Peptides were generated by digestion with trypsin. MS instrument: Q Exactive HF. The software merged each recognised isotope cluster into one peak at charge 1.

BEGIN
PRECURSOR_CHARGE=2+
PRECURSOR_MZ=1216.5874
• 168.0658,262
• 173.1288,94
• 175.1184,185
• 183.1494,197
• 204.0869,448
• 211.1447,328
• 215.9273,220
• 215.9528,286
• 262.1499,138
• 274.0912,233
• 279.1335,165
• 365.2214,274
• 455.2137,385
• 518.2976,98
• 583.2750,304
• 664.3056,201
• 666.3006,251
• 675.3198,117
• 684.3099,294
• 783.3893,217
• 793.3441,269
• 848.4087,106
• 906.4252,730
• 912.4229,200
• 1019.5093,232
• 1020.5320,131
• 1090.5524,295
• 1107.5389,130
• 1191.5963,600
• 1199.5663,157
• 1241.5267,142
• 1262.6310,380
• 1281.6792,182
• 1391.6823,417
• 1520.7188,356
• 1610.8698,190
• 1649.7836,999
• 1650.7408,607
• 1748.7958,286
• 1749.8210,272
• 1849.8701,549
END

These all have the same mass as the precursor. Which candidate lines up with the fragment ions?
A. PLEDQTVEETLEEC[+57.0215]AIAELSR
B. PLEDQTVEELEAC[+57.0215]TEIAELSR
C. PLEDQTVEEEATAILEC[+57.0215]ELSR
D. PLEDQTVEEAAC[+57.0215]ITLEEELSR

Choice C, PLEDQTVEEEATAILEC[+57.0215]ELSR. b and y ions that find a matching peak: 12 for A, 12 for B, 19 for C and 12 for D.

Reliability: 90%
Ions assigned: 175.1184 (y1) | 183.1494 (a2) | 211.1447 (b2) | 262.1499 (y2) | 455.2137 (b4) | 583.2750 (b5) | 664.3056 (y5) | 666.3006 (b6-18) | 684.3099 (b6) | 783.3893 (b7) | 793.3441 (y6) | 906.4252 (y7) | 912.4229 (b8) | 1019.5093 (y8) | 1090.5524 (y9) | 1191.5963 (y10) | 1262.6310 (y11) | 1391.6823 (y12) | 1520.7188 (y13) | 1649.7836 (y14) | 1849.8701 (y16)